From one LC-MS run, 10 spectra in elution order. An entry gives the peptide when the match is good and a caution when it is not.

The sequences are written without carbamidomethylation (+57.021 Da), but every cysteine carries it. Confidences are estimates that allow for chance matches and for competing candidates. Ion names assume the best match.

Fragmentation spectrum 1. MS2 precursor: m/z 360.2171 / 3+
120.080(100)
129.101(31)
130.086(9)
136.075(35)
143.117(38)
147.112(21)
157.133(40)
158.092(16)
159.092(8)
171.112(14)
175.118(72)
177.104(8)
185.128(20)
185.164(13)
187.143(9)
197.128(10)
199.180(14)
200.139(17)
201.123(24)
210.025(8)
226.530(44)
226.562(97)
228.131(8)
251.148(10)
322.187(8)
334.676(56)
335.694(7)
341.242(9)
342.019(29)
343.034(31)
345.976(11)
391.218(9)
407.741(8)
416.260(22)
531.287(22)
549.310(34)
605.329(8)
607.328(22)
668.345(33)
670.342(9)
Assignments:
y1 +R: 175.118
y4 +GLA: 416.260
y5 +D: 531.287
y6 +H: 668.345
y6²⁺: 334.676
y7²⁺ +I: 391.218
b2 +LA: 185.128
y1-NH3: 158.092
a2: 157.133
Call: LALIHDGLAR - 99%
PTMs: none
Share of listed intensity explained: 30%
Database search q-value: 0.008

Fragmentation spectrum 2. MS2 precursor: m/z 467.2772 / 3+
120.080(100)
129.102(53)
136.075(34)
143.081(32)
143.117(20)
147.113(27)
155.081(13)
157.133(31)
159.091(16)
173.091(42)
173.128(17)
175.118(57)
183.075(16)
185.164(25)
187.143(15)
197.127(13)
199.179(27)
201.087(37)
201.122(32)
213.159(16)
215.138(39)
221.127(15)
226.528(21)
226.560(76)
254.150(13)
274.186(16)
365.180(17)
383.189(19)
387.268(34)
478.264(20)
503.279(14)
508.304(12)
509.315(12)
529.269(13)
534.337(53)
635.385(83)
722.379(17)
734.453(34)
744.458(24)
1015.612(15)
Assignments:
y1 +K: 147.113
y4 +DQI: 503.279
y6 +LK: 744.458
y9 +SAI: 1015.612
y9²⁺: 508.304
b2 +AA: 143.081
y1-H2O: 129.102
Call: AAEISAILKDQIK - 90%
PTMs: none
Share of listed intensity explained: 15%
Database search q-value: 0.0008

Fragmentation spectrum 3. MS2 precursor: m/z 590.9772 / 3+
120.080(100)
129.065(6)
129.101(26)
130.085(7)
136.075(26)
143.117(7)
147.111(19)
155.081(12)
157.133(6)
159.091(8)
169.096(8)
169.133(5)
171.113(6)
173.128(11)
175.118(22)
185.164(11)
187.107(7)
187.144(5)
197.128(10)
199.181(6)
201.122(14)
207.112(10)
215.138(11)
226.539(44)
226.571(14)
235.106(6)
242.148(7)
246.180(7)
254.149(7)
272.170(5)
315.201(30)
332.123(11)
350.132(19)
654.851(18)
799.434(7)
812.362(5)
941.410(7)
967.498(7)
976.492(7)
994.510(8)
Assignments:
y1 +K: 147.111
y3 +PA: 315.201
y7: 799.434
y12²⁺: 654.851
b2 +FS: 235.106
b3 +D: 350.132
y1-H2O: 129.101
y1-NH3: 130.085
y2-NH3: 201.122
b3-H2O: 332.123
a2: 207.112
PG internal: 155.081
PA internal: 169.096
PGV internal: 254.149
imm(F): 120.080
Call: FSDLPGVQQHFSIPAK - 90%
PTMs: none
Share of listed intensity explained: 53%
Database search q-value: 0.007

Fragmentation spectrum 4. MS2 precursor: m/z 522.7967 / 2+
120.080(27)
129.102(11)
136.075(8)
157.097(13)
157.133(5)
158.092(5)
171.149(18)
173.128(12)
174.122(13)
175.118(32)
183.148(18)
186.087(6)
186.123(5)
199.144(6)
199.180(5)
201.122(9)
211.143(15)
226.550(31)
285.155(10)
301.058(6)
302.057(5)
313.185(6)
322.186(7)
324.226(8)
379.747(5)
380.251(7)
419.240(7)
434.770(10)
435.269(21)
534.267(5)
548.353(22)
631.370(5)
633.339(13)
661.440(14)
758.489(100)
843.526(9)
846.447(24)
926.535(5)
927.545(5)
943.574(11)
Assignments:
y1 +R: 175.118
y3 +IM: 419.240
y4 +D: 534.267
y5 +V: 633.339
y7 +NV: 846.447
b2 +VV: 199.144
b3 +N: 313.185
y1-NH3: 158.092
a2: 171.149
Call: VVNVVDIMR - 50% / VVNVVDLMR - 50%
The sequence fits with Ile and with Leu.

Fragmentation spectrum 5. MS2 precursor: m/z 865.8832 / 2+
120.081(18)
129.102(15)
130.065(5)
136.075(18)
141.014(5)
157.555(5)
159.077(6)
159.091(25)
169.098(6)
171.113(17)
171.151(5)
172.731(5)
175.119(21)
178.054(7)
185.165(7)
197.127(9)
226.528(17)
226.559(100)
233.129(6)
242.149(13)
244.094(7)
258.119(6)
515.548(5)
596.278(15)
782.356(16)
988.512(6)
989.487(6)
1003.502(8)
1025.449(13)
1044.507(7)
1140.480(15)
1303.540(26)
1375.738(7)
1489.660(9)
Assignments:
y1 +R: 175.119
y5: 596.278
y6 +W: 782.356
y8 +NE: 1025.449
y9 +D: 1140.480
y10 +Y: 1303.540
b2 +VA: 171.113
b3 +A: 242.149
imm(Y): 136.075
imm(W): 159.091
Call: VAAWYDNEWGYSNR - 99%
PTMs: none
Share of listed intensity explained: 39%
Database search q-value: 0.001

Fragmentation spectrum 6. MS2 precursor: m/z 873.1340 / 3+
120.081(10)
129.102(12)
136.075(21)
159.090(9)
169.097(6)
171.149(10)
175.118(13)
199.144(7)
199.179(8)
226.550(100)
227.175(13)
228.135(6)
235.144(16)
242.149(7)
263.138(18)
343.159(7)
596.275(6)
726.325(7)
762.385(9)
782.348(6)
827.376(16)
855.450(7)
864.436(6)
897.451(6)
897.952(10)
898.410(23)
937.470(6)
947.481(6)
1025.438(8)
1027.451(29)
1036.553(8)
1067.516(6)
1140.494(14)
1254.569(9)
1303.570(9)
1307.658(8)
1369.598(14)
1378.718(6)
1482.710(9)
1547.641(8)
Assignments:
y1 +R: 175.118
y8: 937.470
y9 +V: 1036.553
y12 +GDV: 1307.658
y18²⁺: 897.451
b2 +II: 227.175
a2: 199.179
imm(Y): 136.075
y18²⁺ isotope: 897.952
Call: IILQQEVTGLGSAGDVVEVKDGYAR - 90%
PTMs: none
Share of listed intensity explained: 19%
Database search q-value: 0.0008

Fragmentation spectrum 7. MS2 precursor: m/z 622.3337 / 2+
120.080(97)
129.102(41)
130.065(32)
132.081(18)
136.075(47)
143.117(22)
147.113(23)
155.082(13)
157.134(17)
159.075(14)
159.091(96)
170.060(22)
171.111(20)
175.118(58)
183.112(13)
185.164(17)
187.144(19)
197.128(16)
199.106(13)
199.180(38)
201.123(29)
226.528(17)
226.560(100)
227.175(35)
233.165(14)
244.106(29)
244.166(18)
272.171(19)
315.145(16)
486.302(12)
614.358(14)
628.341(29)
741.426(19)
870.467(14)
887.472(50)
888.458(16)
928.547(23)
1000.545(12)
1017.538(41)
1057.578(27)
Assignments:
y1 +R: 175.118
y2 +P: 272.171
y4 +IT: 486.302
y5 +Q: 614.358
y7 +SW: 887.472
y8 +I: 1000.545
y9 +G: 1057.578
b2 +WG: 244.106
imm(W): 159.091
Call: WGISWQITPR - 50% / WGLSWQITPR - 50%
The sequence fits with Ile and with Leu.

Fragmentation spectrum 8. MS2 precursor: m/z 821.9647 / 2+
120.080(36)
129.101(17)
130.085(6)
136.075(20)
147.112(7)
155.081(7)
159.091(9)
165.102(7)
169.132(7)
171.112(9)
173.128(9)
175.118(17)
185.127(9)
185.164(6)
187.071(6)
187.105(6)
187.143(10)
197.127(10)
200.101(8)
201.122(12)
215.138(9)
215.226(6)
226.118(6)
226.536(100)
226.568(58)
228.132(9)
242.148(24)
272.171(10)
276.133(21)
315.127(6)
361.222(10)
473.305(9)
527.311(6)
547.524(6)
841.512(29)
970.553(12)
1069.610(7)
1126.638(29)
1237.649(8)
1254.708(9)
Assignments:
y1 +K: 147.112
y5: 473.305
y9: 841.512
y10 +E: 970.553
y11 +V: 1069.610
y12 +G: 1126.638
y13 +Q: 1254.708
b3 +AGI: 242.148
y1-H2O: 129.101
y1-NH3: 130.085
y2-NH3: 201.122
imm(F): 120.080
Call: AGIFQGVEPTAVAALAK - 99%
PTMs: none
Share of listed intensity explained: 33%
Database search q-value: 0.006

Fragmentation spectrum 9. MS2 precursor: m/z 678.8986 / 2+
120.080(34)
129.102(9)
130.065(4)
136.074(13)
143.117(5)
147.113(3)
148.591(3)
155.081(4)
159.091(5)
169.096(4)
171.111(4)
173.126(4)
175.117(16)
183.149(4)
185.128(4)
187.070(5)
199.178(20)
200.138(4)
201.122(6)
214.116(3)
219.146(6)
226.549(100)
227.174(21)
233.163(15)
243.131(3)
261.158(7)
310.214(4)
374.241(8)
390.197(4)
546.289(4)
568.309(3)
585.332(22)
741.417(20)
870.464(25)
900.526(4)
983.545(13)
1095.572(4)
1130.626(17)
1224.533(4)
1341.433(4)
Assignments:
y1 +R: 175.117
y5: 585.332
y7 +GV: 741.417
y8 +E: 870.464
y9 +L: 983.545
b2 +IL: 227.174
b3 +F: 374.241
y5-NH3: 568.309
a2: 199.178
IA internal: 185.128
EG internal: 187.070
LF-CO internal: 233.163
LE internal: 243.131
LF internal: 261.158
FLE internal: 390.197
imm(F): 120.080
Call: ILFLEGVPEIAR - 99%
PTMs: none
Share of listed intensity explained: 50%
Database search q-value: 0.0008

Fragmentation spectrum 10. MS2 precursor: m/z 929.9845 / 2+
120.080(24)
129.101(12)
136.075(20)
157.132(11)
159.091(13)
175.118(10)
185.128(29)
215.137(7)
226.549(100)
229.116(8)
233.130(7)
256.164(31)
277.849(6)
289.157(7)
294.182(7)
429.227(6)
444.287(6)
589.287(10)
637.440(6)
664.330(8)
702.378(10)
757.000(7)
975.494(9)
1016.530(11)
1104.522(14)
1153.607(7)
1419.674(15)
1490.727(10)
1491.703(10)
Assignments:
y7: 589.287
y8 +I: 702.378
y10 +SW: 975.494
y11 +E: 1104.522
y14 +TDV: 1419.674
y15 +A: 1490.727
b2 +AL: 185.128
b3 +A: 256.164
y1-H2O: 129.101
a2: 157.132
imm(W): 159.091
Call: ALALATDVESWIAAGGGEK - 90%
PTMs: none
Share of listed intensity explained: 39%
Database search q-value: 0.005

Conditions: Proteins recovered from the wall material of a royal tomb were analysed by metaproteomics, without prior assumptions, to identify proteins and their taxonomic origins and so reconstruct the materials used in consecration rituals. One wall sample was prepared with short or long SDS-PAGE migration, with or without cysteine-modifying reagents. Recorded for this sample: material: tomb wall material. Protease used: trypsin. Note that the instrument was Orbitrap Exploris 480.